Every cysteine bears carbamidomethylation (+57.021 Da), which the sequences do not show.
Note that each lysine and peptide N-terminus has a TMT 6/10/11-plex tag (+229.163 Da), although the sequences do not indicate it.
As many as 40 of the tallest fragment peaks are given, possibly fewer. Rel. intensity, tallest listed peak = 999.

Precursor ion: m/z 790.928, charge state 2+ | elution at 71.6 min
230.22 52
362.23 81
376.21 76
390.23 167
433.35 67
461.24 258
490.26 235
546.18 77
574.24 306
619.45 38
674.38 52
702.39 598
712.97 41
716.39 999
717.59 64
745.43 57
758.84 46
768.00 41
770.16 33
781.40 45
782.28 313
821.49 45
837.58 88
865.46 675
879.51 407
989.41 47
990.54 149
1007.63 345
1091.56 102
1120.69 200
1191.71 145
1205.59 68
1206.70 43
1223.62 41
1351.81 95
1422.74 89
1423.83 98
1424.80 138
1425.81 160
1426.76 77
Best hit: CAIQYPENK
Assignment confidence: 0.99
Modifications: only the fixed ones; Theoretical neutral mass: 1579.8434 Da; Protein match: Protein kinase domain-containing protein (PAPYR_9454, A0ABQ8U8A8); Species: Paratrimastix pyriformis; Observed mass: 1579.841 Da; Order not shown by the fragments: none
Peak annotations:
362.23 a1
376.21 y1
390.23 b1
433.35 a2
461.24 b2
490.26 y2
574.24 b3
619.45 y3
674.38 a4
702.39 b4
716.39 y4
782.28 precursor-H2O²⁺
865.46 b5
879.51 y5
989.41 y6-H2O
990.54 y6-NH3
1007.63 y6
1091.56 b7
1120.69 y7
1191.71 y8
1205.59 b8
1206.70 b8 M+1

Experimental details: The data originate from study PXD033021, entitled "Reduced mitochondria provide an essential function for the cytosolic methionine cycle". The sample comes from Paratrimastix pyriformis. Digestion of the proteins employed trypsin. Recorded with CID fragmentation (instrument: Orbitrap Fusion). Fragment tolerance: 0.5 m/z.